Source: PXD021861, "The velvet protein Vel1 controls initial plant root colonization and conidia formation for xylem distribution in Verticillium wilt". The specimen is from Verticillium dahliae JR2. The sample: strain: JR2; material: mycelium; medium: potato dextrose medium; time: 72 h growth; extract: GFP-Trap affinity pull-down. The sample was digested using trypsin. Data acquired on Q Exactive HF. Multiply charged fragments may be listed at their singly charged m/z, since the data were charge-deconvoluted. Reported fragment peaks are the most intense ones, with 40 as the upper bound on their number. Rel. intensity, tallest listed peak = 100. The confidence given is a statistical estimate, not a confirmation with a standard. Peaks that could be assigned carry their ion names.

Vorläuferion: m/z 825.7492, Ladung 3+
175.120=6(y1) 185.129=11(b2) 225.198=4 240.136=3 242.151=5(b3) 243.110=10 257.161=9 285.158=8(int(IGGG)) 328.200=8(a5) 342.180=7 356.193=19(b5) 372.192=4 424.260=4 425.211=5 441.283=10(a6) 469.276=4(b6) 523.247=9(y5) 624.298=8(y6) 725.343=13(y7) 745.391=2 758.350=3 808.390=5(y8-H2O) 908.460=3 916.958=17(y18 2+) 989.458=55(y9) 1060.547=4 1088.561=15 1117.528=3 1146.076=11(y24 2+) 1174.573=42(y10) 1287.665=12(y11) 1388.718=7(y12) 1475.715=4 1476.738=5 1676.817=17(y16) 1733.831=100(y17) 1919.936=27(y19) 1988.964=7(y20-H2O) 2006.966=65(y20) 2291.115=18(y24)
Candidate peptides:
* AIGGGLSSVGGGSSTIK(+57.02)YTTTSSSSR - moderate